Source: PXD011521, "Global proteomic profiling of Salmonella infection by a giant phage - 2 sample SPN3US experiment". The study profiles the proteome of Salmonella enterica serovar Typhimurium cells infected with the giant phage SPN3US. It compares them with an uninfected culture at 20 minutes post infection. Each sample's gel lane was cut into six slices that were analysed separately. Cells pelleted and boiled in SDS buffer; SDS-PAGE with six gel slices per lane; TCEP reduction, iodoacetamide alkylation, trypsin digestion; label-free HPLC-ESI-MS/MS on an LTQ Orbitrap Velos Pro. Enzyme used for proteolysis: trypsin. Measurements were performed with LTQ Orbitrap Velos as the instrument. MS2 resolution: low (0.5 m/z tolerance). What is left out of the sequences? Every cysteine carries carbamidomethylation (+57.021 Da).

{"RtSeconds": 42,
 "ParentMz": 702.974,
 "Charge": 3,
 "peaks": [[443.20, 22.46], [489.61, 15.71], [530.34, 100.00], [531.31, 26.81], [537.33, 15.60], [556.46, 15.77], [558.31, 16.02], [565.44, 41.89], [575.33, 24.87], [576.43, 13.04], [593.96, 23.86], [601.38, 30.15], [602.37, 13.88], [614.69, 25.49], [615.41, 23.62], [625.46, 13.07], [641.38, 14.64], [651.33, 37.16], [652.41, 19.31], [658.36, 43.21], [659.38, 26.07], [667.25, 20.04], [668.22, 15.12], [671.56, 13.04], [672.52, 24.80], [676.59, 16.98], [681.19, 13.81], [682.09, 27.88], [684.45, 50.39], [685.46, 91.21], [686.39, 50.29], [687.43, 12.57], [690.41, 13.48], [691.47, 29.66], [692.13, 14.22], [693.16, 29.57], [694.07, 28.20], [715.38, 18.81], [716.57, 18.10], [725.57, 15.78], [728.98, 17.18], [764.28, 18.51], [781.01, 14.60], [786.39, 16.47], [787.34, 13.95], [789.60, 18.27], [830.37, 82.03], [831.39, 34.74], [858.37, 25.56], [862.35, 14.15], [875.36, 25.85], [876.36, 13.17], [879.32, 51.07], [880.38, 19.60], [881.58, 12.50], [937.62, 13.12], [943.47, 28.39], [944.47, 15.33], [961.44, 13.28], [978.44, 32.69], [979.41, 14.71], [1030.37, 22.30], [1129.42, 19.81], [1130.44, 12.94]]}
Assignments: 530.34 [b5]; 879.32 [y7]; 658.36 [b6]; 565.44 [b11++]; 651.33 [y5]; 978.44 [y8]; 531.31 [b5 isotope]; 672.52 [b13++]; 1030.37 [b10]; 1129.42 [b11]; 880.38 [y7 isotope]; 652.41 [y5 isotope]; 715.38 [b7]; 764.28 [y6]; 789.60 [y14++]; 728.98 [b14++]; 786.39 [b8]; 725.57 [y13++]; 537.33 [y4]; 979.41 [y8 isotope]; 1130.44 [b11 isotope]
Assignment: SEQNAQGADEVVDLNNEM[Oxidation]K - confident
Intensity explained: 36% | Backbone bonds with an ion: 10 of 18 | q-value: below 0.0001 | Measured neutral mass: 2105.900 Da